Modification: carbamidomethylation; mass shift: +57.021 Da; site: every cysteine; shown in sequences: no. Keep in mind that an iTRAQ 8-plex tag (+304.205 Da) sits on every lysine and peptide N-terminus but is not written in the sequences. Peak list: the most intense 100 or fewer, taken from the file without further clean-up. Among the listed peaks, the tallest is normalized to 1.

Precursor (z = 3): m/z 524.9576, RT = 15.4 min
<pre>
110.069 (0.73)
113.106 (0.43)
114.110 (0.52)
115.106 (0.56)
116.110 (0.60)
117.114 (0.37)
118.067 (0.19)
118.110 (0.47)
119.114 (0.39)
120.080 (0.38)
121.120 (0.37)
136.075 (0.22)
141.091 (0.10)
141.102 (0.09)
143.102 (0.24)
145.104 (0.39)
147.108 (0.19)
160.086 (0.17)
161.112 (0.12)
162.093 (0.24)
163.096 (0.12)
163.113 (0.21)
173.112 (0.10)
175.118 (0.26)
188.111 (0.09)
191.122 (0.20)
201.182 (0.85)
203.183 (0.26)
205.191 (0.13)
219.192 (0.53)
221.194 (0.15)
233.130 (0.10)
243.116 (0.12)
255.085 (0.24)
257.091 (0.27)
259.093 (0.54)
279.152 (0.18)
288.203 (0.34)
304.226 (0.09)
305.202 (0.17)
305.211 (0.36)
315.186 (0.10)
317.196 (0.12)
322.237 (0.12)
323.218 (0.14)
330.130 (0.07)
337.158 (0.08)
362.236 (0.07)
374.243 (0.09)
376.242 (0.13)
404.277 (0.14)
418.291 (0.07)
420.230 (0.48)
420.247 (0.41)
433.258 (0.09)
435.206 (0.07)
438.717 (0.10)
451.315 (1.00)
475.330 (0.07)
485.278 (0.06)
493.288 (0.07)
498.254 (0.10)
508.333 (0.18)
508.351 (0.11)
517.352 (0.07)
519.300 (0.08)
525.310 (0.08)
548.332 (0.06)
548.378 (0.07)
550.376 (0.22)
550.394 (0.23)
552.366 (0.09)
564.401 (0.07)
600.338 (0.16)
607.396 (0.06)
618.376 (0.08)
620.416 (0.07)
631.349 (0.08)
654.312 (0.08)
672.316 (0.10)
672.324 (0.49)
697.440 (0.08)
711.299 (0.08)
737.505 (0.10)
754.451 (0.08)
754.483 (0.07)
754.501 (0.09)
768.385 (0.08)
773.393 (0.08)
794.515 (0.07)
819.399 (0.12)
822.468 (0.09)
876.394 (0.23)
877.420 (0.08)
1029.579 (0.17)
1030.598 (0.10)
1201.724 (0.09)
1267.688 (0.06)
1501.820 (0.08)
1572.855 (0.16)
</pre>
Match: DHDFGFVK
How sure: almost certain, 99%
Runners-up: none
Modifications: only the fixed ones | Molecular formula: C59[13C]14H109N17[15N]2O19 | Calculated mass: 1571.8558 Da | Mass error: -3.0 ppm | Cleavages seen: 7 of 7 | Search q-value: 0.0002 | Observed mass: 1571.851 Da | Order not shown by the fragments: none
What each peak is: [(451.315, "y1"), (110.069, "H immonium"), (116.110, "tag reporter"), (115.106, "tag reporter"), (114.110, "tag reporter"), (672.324, "b3"), (118.110, "tag reporter"), (113.106, "tag reporter"), (420.247, "b1"), (119.114, "tag reporter"), (117.114, "tag reporter"), (121.120, "tag reporter"), (550.394, "y2"), (279.152, "b2^2+"), (819.399, "b4"), (438.717, "b5^2+"), (654.312, "b3-18"), (754.483, "y4")]

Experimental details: The sample under study is from Arachis hypogaea. Recorded for this sample: run type: fraction series; material: shell; extract: high-pH reversed-phase peptide fraction; itraq channels: mixed treatment conditions. Cleaved with trypsin. Instrument for these spectra: TripleTOF 5600.